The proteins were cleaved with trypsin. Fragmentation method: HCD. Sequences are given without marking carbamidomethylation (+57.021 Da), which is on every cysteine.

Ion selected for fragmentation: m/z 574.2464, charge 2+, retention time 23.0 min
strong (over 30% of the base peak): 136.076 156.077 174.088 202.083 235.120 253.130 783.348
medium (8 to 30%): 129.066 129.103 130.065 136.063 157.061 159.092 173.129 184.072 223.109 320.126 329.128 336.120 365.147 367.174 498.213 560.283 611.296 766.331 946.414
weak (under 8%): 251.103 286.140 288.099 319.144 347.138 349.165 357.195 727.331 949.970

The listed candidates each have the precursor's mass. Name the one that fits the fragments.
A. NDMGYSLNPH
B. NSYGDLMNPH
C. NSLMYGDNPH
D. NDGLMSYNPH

It's B: NSYGDLMNPH. Match counts for b and y ions: 3 for A, 9 for B, 5 for C and 3 for D.

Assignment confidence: near certain, 99%
Interpreted peaks: 156.08 is y1+, 253.13 is y2+, 367.17 is y3+, 498.21 is y4+, 611.30 is y5+, 783.35 is y7+, 946.41 is y8+, 202.08 is b2+, 365.15 is b3+, 235.12 is y2-H2O+, 349.17 is y3-H2O+, 184.07 is b2-H2O+, 347.14 is b3-H2O+, 174.09 is a2+, 223.11 is internal SY-CO, 251.10 is internal SY, 286.14 is internal GDL, 336.12 is internal YGD, 136.08 is imm(Y)